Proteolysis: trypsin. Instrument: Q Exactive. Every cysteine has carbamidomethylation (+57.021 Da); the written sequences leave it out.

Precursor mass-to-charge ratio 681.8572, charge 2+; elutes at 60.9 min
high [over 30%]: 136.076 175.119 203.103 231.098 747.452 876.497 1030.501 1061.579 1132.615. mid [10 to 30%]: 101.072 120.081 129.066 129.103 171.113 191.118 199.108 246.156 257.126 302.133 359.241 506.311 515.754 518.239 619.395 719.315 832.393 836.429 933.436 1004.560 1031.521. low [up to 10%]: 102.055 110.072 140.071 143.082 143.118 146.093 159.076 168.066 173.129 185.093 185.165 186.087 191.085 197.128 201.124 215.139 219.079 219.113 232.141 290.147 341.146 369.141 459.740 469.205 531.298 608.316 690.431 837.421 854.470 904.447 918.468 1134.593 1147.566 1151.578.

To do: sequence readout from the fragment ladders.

With a charge of 2+, the precursor at m/z 681.8572 amounts to 1361.700 Da as a neutral molecule.

The y series goes from the C-terminus, and its starting value is water plus a proton (19.018):
y1 175.119: +156.101 = R
y2 246.156: +71.037 = A
y3 359.241: +113.085 = L/I
y4 506.311: +147.070 = F
y5 619.395: +113.084 = L/I
y6 690.431: +71.036 = A
y7 747.452: +57.021 = G
y8 876.497: +129.045 = E
y9 1004.560: +128.063 = Q
y10 1061.579: +57.019 = G
y11 1132.615: +71.036 = A
Gap between the last y ion and the whole peptide (MH+): 230.09 = tentatively E + T, or M + V, order unknown

Beginning at a proton (1.007), read the b ions from the N-terminus:
b2 231.098: +230.091 = tentatively E + T, or M + V, order unknown
b3 302.133: +71.035 = A

Partial sequence: (230.091 Da)AGQEGALFLAR. I and L are not distinguished.

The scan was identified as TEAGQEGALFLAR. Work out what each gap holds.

230.091 Da is TE, whose residues add up to 230.090.
The peptide's calculated mass is 1361.694 Da.

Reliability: 99%
Peaks accounted for:
b2	231.10
a2	203.10
y7	747.45
y8	876.50
y11	1132.62
y1	175.12
y10	1061.58
immonium Q	101.07
y4	506.31
immonium F	120.08
y5	619.40
b3	302.13
int(AGQ)	257.13
y3	359.24
y9	1004.56
y2	246.16
int(AG)	129.07
y10^2+	531.30
int(GQ)	186.09
b4-H2O	341.15
y6	690.43
immonium E	102.06
b5-H2O	469.21